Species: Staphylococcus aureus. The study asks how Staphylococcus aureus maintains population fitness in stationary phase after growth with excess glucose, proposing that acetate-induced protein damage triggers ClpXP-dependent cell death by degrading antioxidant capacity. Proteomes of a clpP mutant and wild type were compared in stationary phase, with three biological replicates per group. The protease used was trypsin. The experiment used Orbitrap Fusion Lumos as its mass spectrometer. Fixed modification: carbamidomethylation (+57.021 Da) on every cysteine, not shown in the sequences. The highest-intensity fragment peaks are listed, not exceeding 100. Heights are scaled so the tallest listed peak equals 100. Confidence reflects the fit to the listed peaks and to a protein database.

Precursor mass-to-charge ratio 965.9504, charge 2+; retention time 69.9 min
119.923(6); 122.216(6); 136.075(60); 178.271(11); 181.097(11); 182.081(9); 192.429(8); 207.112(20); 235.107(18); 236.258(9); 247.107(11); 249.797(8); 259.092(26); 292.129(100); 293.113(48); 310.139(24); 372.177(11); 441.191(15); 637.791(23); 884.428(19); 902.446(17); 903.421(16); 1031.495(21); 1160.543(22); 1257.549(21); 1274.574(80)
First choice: EELSSDKLEENIAYQY
Posterior probability: 0.99
Also possible: n/a
PTMs: none
Calculated mass: 1929.8844 Da
Error: +1.0 ppm
Bond coverage: 8 of 15
From protein: Glucose-6-phosphate isomerase (pgi, A0AA40JMI2)
Species: Staphylococcus aureus
Specificity: one end was not made by the enzyme
Residues the ladder does not order: S4-L8, I12-Y14
Ions assigned: y1 at 182.081, y2 at 310.139, b2 at 259.092, b3 at 372.177, b8 at 902.446, b9 at 1031.495, b10 at 1160.543, b11 at 1274.574, b11++ at 637.791, y2-H2O at 292.129, y2-NH3 at 293.113, b4-H2O at 441.191, b8-H2O at 884.428, b11-NH3 at 1257.549, internal AY-CO at 207.112, internal AY at 235.107, immonium Y at 136.075